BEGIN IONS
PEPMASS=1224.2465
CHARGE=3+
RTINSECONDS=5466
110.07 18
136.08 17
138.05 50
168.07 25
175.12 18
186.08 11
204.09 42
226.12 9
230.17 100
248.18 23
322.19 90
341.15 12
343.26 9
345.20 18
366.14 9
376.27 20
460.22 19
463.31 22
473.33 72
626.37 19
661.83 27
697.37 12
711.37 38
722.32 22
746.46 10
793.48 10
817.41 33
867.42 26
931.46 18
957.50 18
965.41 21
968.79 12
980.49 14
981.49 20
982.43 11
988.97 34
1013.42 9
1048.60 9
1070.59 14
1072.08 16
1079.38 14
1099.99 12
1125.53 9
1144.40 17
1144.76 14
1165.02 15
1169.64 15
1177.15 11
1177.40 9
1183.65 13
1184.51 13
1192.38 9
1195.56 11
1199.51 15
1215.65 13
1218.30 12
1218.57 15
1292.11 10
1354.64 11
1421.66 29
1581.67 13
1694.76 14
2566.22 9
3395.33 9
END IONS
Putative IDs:
1. [TMT6plex]-DDFDQDK[TMT6plex]VPDIDDIC[Carbamidomethyl]PENVDISETDFR - 0.99
PTMs: a TMT 6/10/11-plex tag on the N-terminus, a TMT 6/10/11-plex tag on K7 and carbamidomethylation on C15 | Error: +3.9 ppm | Share of listed intensity explained: 45% | Bond coverage: 16 of 26 | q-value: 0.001 | Residues whose order the peaks leave open: F3-D4, Q5-D6, P9-D10, I11-D12, P16-E17, N18-V19, I21-D25
Labelled peaks: 230.17 -> whole tag, 322.19 -> y2+, 711.37 -> b8++, 988.97 -> b13++, 817.41 -> b10++, 1421.66 -> y12+, 661.83 -> b7++, 867.42 -> y7+, 722.32 -> b4+, 965.41 -> b6+, 460.22 -> b2+, 345.20 -> b1+, 175.12 -> y1+, 931.46 -> b12++, 1218.57 -> p-NH3+++, 1694.76 -> y14+, 1581.67 -> y13+, 341.15 -> int. PEN, 1195.56 -> y10+, 982.43 -> y8+, 1125.53 -> b15++

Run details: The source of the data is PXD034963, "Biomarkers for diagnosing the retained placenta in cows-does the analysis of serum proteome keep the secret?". The biological material was derived from Bos taurus. Recorded for this sample: material: serum; time: 12-24 h after calving; mixed groups: retained placenta and physiologic puerperium samples plus pooled internal standard. The digest was prepared with trypsin. The spectra were recorded on Q Exactive.